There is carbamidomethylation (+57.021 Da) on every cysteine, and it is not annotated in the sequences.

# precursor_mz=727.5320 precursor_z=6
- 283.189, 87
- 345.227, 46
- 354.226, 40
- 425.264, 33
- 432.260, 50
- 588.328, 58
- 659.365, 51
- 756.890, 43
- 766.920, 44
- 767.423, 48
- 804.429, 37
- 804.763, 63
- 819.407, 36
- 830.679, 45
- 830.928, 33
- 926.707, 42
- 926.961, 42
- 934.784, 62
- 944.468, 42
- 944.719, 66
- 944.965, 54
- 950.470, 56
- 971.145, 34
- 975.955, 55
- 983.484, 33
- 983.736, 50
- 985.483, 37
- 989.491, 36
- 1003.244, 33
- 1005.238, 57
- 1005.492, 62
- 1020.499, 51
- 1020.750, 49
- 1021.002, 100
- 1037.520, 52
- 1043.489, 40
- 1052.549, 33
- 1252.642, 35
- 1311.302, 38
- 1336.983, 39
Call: KHAAYAWPFYKPVDVEALGLHDYCDIIKHPMDMSTIK, highly likely
Formula: C201H299N49O54S3
Theoretical neutral mass: 4359.1319 Da
Precursor mass error: +3.8 ppm
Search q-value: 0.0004
Species: Homo sapiens
Order taken from the database: K1-H2, W7-Y10, K11-L18, G19-H21, D22-C24, D25-K28, H29-M33, T35-K37
Matched peaks:
283.189 c2
804.763 c21+++ 13C
588.328 c5
950.470 c24+++
975.955 z16++
659.365 c6
432.260 z4
345.227 z3
756.890 z13++
1043.489 z9
354.226 c3
804.429 c21+++
1252.642 c10
1052.549 c18++
425.264 c4

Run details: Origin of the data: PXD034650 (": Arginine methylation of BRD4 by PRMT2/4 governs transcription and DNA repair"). organism=Homo sapiens. Sample conditions: strain: HEK293T; material: Myc-BRD4 immunoprecipitate gel band; genotype: overexpression of Myc-BRD4. The digest was prepared with trypsin. Run on Orbitrap Fusion Lumos, fragmented with ETD.